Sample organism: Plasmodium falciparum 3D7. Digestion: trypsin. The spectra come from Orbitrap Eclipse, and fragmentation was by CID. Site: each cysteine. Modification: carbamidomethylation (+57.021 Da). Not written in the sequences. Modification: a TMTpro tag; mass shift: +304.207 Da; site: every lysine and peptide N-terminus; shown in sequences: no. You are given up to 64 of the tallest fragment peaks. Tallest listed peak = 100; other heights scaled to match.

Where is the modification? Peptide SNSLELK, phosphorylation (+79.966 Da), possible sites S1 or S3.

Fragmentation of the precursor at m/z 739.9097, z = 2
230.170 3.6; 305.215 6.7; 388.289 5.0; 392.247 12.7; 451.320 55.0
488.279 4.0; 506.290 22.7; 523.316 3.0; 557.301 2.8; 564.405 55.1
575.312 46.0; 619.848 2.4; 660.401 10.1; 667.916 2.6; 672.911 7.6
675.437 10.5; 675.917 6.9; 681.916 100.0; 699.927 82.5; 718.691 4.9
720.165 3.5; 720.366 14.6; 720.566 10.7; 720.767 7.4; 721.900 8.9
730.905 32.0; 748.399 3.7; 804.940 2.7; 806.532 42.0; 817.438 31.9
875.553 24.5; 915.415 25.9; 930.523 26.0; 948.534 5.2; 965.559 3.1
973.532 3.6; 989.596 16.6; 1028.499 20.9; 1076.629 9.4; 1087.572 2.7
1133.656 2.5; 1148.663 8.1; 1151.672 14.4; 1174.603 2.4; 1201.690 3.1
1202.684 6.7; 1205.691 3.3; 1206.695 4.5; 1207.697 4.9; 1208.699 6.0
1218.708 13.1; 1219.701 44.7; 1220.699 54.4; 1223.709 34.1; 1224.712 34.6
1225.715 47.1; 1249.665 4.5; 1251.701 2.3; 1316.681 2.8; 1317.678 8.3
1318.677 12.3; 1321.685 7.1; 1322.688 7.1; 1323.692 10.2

The modification resides on S3; written in full, SNS[+79.9663]LELK. When tested against b1+ at 392.247, b2+ at 506.290 and y5+ at 973.532, the placement at S3 holds and the placement at S1 does not.

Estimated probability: 0.98
Marked peaks:
mz,ion
564.405,y2+
451.320,y1+
575.312,b3-H3PO4+
806.532,y4+
730.905,precursor-H2O++
817.438,b5-H3PO4+
930.523,b6-H3PO4+
915.415,b5+
875.553,y5-H3PO4+
506.290,b2+
1028.499,b6+
989.596,y6-H3PO4+
392.247,b1+
675.437,y3-H2O+
305.215,tag ion
488.279,b2-H2O+
973.532,y5+
1087.572,y6+